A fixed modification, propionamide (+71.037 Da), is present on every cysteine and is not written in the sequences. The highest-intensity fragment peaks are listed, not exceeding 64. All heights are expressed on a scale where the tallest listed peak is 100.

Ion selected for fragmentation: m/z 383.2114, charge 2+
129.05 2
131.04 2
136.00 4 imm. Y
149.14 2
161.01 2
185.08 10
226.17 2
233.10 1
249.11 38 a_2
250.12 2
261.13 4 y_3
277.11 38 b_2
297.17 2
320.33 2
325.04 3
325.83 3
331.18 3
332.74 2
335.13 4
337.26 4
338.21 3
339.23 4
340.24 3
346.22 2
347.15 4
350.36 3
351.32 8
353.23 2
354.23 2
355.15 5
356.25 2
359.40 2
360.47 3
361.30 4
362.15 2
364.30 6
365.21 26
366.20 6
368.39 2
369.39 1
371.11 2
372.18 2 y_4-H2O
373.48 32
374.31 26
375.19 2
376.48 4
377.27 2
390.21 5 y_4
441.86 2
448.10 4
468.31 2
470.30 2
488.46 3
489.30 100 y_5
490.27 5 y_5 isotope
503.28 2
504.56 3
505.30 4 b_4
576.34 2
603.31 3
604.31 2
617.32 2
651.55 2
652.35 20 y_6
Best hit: IYVEGGK
Reliability: 0.90
Monoisotopic mass: 764.4069 Da | Share of listed intensity explained: 49% | Backbone bonds with an ion: 4 of 6 | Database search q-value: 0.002 | From protein: DNA mismatch repair protein MutL (mutL, Q187T7) | Location: 125-131 | Precursor neutral mass: 764.408 Da | Stretches of unproven order: G5-K7

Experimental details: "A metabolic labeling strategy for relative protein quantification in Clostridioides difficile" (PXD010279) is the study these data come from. Source species: Clostridioides difficile 630. Sample details: strain: 630Δerm; material: cells; extract: cytosolic protein fraction; medium: brain heart infusion (BHI) complex medium; time: late exponential phase; internal standard: 15N-labelled cells grown on 15N-CDCM. The peptides result from digestion with trypsin. Fragmentation by CID; spectra measured on LTQ Orbitrap Velos. Low-resolution MS/MS; allow 0.5 m/z on fragment masses.